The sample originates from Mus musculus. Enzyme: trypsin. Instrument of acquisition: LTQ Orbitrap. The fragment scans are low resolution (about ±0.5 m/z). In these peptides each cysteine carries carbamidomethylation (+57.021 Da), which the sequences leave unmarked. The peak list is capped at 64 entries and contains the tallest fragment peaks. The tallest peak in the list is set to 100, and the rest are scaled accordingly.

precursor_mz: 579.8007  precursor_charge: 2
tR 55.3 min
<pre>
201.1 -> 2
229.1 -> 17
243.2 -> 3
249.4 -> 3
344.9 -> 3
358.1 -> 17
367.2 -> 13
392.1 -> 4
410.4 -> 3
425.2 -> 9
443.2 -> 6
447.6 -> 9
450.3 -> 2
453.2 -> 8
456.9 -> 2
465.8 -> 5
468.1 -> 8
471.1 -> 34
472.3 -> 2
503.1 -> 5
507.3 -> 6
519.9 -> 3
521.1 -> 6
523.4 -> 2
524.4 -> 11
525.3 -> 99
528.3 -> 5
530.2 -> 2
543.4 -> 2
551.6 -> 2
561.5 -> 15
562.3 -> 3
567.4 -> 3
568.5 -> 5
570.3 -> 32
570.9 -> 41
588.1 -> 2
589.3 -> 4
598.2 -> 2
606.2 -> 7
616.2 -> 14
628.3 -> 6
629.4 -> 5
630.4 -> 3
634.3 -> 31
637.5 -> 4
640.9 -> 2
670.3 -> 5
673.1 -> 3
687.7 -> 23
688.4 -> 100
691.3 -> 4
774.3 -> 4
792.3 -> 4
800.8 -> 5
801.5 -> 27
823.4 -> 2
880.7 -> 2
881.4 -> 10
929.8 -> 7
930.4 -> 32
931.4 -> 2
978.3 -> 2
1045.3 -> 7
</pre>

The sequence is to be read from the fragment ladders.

Charge 2+ and m/z 579.8007 put the neutral mass of the precursor at 1157.587 Da.

y series, read from the C-terminus, starting from water plus a proton (19.018):
y(n) 367.2: +348.2 = a gap, not read here
y(n) 468.1: +100.9 = T
y(n) 525.3: +57.2 = G
y(n) 688.4: +163.1 = Y
y(n) 801.5: +113.1 = L/I
y(n) 930.4: +128.9 = E
y(n) 1045.3: +114.9 = D
From: last y ion; to: whole peptide (MH+); difference: 113.3 = L/I

Here is the b series, read from the N-terminus and starting from a proton (1.007):
b2 229.1: +228.1 = a gap consistent with D + L/I, or E + V, or M + P, or N + N
b3 358.1: +129.0 = E
b4 471.1: +113.0 = L/I
b5 634.3: +163.2 = Y
b6 691.3: +57.0 = G
b7 792.3: +101.0 = T
b8 978.3: +186.0 = W
(MH+ - H2O) less the final b ion: 162.3 = a gap, not read here

So far the sequence reads LDELYGTW[162.3 Da], with masses in place of the unread parts. Read L as L or I.

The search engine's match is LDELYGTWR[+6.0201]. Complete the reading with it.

162.3 = R[+6.0201] (calculated 162.121)
Calculated mass 1157.581 Da; observed 1157.587 Da.

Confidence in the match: 99%
Peak labels: 201.1: a2, 229.1: b2, 358.1: b3, 367.2: y2, 443.2: a4, 453.2: b4-H2O, 468.1: y3, 471.1: b4, 507.3: y4-H2O, 525.3: y4, 570.9: precursor-H2O^2, 616.2: b5-H2O, 634.3: b5, 670.3: y5-H2O, 688.4: y5, 691.3: b6, 774.3: b7-H2O, 792.3: b7, 801.5: y6, 930.4: y7, 931.4: y7 13C, 978.3: b8, 1045.3: y8